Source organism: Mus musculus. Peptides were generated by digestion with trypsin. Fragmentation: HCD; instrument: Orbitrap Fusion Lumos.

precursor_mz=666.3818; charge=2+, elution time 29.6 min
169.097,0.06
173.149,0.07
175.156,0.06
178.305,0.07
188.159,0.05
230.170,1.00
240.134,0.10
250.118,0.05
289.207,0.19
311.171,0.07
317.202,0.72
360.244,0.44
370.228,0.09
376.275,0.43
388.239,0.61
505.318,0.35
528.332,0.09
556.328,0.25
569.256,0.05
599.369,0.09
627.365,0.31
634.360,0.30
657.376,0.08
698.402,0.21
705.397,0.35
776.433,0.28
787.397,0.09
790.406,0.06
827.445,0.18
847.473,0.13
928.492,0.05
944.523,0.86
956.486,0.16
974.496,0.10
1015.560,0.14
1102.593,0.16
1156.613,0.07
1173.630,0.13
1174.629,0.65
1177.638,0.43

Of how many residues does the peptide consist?
9 residues long.

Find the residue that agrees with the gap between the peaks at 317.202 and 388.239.
With a residue mass of 71.037, alanine (A) matches the gap of 71.037.

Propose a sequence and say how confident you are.
[TMT6plex]-SAPAAAEEK[TMT6plex]
P(correct): 99%
Not ruled out: n/a

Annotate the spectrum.
230.17: cleaved tag, 944.52: y(7), 317.20: b(1), 388.24: b(2), 360.24: a(2), 376.28: y(1), 705.40: y(4), 505.32: y(2), 627.37: b(5), 634.36: y(3), 776.43: y(5), 556.33: b(4), 698.40: b(6), 289.21: a(1), 827.45: b(7), 956.49: b(8), 1015.56: y(8), 847.47: y(6), 240.13: int. APA, 599.37: a(5), 370.23: b(2)-H2O, 528.33: a(4), 657.38: p-H2O++, 311.17: int. APAA, 169.10: int. AP, 928.49: a(8), 569.26: int. PAAAEE

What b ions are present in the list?
b1, b2, b4, b5, b6, b7 and b8.